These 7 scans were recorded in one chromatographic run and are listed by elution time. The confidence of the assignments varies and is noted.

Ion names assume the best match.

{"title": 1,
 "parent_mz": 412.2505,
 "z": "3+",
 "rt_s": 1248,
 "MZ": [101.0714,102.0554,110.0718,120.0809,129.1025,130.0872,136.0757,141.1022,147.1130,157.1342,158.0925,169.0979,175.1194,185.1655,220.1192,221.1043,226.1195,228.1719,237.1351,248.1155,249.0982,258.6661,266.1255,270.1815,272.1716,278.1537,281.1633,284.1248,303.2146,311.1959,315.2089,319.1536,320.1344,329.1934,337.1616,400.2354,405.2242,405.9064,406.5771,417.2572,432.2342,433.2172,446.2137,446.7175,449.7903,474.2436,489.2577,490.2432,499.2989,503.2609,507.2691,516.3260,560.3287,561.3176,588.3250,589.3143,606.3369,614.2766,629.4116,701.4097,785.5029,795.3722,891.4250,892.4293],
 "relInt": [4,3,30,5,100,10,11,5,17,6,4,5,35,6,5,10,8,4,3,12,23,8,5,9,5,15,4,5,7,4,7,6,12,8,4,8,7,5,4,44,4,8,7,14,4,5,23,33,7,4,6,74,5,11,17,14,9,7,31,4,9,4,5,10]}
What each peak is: y1 175.1194; y2 303.2146; y3 417.2572; y4 516.3260; y4^2 258.6661; y5 629.4116; y5^2 315.2089; y7 785.5029; b2 266.1255; b3 337.1616; b5 507.2691; b6 606.3369; y1-17 158.0925; y3-17 400.2354; y4-17 499.2989; b2-18 248.1155; b2-17 249.0982; b3-18 319.1536; b3-17 320.1344; b4-18 432.2342; b4-17 433.2172; b5-18 489.2577; b5-17 490.2432; b6-18 588.3250; b6-17 589.3143; b7-18 701.4097; a1 101.0714; parent-17^3 406.5771; internal LGV 270.1815; imm H 110.0718
Match: QHALGVIVNKR
How sure: confident, 99%
Alternative assignments: none close
Modified residues: none

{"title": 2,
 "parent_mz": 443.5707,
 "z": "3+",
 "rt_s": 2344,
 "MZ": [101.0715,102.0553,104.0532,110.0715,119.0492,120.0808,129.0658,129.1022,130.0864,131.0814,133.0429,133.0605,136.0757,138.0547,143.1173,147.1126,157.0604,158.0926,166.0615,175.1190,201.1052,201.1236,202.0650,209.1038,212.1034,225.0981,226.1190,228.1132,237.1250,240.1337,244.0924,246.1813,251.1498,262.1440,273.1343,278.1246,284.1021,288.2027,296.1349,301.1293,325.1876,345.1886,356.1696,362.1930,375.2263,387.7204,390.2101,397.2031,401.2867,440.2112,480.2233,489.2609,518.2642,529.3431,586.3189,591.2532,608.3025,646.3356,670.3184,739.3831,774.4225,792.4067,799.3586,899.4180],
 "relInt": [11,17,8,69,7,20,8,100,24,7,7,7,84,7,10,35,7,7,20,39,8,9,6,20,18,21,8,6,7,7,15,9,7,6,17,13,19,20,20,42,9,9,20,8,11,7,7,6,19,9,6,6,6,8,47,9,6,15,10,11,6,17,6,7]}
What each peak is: y1 175.1190; y2 288.2027; y3 401.2867; y4 529.3431; b7 670.3184; b8 799.3586; y1-17 158.0926; imm Q 101.0715; imm E 102.0553
Match: KGPSEGNEQLLR via the M+1 peak
How sure: probable, 90%
Alternative assignments: none close
Modified residues: none

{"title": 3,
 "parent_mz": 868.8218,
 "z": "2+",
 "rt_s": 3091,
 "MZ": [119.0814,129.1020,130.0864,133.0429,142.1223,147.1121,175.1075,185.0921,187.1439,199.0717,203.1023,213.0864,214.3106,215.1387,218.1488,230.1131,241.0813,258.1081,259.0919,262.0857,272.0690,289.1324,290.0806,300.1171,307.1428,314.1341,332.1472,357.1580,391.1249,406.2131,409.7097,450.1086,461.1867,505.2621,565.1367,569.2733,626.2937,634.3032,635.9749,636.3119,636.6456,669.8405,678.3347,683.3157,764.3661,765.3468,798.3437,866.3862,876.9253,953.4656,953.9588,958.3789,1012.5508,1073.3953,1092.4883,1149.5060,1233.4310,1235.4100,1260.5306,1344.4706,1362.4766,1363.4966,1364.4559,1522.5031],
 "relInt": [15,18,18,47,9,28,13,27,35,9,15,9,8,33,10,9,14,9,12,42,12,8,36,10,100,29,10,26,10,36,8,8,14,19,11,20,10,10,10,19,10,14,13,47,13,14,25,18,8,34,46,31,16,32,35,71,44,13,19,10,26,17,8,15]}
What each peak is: no assignments
Match: none found

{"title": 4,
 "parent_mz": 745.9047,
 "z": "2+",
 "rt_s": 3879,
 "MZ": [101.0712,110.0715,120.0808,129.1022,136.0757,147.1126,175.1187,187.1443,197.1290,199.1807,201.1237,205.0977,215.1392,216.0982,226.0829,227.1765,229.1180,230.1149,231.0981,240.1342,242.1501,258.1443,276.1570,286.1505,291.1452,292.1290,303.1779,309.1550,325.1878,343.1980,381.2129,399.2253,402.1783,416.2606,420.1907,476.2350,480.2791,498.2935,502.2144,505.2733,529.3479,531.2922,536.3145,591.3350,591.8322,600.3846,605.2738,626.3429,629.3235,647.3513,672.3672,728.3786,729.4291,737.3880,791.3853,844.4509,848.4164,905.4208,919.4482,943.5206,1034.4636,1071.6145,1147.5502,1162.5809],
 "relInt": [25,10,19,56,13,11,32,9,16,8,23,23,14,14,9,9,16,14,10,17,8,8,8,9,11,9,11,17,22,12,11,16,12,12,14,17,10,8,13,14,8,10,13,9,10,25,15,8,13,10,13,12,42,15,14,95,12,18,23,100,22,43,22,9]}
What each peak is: no assignments
Match: unknown

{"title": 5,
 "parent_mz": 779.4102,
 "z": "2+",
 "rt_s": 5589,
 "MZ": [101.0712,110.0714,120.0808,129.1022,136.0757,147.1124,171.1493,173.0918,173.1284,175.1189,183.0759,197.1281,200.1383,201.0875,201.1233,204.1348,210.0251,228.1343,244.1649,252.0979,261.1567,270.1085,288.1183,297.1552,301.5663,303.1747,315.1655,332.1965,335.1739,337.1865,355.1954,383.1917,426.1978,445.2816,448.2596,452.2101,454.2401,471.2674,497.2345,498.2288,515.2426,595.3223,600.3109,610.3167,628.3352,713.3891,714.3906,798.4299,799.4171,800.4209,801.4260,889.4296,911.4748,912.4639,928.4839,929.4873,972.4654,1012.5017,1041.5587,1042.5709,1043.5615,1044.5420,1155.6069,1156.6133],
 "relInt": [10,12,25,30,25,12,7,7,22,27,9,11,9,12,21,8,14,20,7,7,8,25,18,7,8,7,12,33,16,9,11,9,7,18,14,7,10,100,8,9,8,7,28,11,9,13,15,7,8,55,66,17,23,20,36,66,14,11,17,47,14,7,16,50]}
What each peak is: y1 175.1189; y2 303.1747; y4 471.2674; y5 600.3109; y6 713.3891; y7 800.4209; y8 928.4839; y9 1041.5587; y10 1155.6069; b2 201.0875; b3 288.1183; b5 515.2426; b6 628.3352; y4-17 454.2401; y8-17 911.4748; b2-18 183.0759; b3-18 270.1085; b4-18 383.1917; b5-18 497.2345; b5-17 498.2288; b6-18 610.3167; a2 173.0918; internal PAQ 297.1552; internal SLN 315.1655; internal EPAQ 426.1978; imm Q 101.0712; y6+i 714.3906; y7+i 801.4260; y8+i 929.4873; y9+i 1042.5709; y10+i 1156.6133
Match: EASLNLQSLEPAQR via the M+2 peak
How sure: confident, 99%
Alternative assignments: none close
Modified residues: none

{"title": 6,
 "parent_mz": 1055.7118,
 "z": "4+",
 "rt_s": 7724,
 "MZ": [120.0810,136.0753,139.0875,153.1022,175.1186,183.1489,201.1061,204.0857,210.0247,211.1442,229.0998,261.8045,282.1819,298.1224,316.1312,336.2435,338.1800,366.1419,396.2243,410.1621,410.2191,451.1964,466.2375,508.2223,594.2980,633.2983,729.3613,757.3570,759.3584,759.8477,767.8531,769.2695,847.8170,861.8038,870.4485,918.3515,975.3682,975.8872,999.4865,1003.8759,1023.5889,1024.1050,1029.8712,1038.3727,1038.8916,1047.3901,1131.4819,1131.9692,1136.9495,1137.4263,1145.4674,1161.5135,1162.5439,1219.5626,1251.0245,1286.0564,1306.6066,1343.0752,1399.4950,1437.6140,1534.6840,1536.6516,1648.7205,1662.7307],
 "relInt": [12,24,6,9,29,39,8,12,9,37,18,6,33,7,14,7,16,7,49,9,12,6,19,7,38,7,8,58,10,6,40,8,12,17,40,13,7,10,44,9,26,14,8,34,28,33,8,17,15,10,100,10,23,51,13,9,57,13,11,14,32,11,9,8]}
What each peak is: y1 175.1186; y2 338.1800; y3 466.2375; y4 594.2980; y5 757.3570; y6 870.4485; y7 999.4865; y8 1162.5439; y9 1219.5626; y10 1306.6066; y11 1437.6140; y12 1534.6840; y12^2 767.8531; y13 1648.7205; b13 1399.4950; b15^2 861.8038; b16^2 918.3515; b17^2 975.3682; b18^2 1003.8759; b19^2 1047.3901; b21^2 1145.4674; b24^2 1286.0564; b25^2 1343.0752; b10-17 1038.3727; b19-17^2 1038.8916; b21-17^2 1136.9495; internal PI-28 183.1489; internal PM-28 201.1061; internal PI 211.1442; internal PM 229.0998; internal PIA 282.1819; internal PMS-18 298.1224; internal PMS 316.1312; internal PIAN 396.2243; imm Y 136.0753
Match: GDQGADC(+57.02)HDVNDDHWINGSPVPIANPMSGYELYQQYR via the M+1 peak
How sure: probable, 95%
Alternative assignments: none close
Modified residues: carbamidomethylation on C7

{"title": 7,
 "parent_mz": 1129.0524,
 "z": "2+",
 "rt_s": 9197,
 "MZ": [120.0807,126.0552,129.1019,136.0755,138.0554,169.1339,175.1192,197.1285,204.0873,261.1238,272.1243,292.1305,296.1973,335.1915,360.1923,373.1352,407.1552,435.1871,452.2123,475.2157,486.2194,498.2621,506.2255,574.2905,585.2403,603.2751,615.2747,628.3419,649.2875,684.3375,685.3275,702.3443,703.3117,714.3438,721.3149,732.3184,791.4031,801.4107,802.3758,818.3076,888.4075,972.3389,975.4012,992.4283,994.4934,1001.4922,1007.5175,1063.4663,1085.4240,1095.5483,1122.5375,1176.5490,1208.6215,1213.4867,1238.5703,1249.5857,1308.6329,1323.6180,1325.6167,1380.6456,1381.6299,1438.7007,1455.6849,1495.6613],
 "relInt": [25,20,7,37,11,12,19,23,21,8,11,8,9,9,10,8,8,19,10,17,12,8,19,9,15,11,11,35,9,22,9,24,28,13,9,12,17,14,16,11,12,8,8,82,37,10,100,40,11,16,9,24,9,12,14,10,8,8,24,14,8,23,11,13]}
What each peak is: y8 1007.5175; y9 1122.5375; y10 1308.6329; y11 1455.6849; b2 197.1285; b3 296.1973; b5 574.2905; b6 702.3443; b7 801.4107; b10 1249.5857; y1-18 129.1019; b6-18 684.3375; b6-17 685.3275; a2 169.1339; internal PVY 360.1923; internal YDQ 407.1552; internal PPEQ 452.2123; internal PVYD 475.2157; internal VYDQ 506.2255; internal PVYDQ 603.2751; internal PPEQY 615.2747; internal PPEQYV 714.3438; imm F 120.0807; imm Y 136.0755
Match: VPVYDQVFWDPPEQYVFK via the M+1 peak
How sure: probable, 90%
Alternative assignments: none close
Modified residues: none

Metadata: Taxon: Dreissena rostriformis bugensis. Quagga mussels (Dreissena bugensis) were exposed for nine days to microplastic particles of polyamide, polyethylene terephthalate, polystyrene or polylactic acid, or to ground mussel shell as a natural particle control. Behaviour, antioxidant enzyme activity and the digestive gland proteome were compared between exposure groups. Conditions of this sample: material: digestive gland. Enzyme used for proteolysis: trypsin. Measured on Q Exactive HF-X.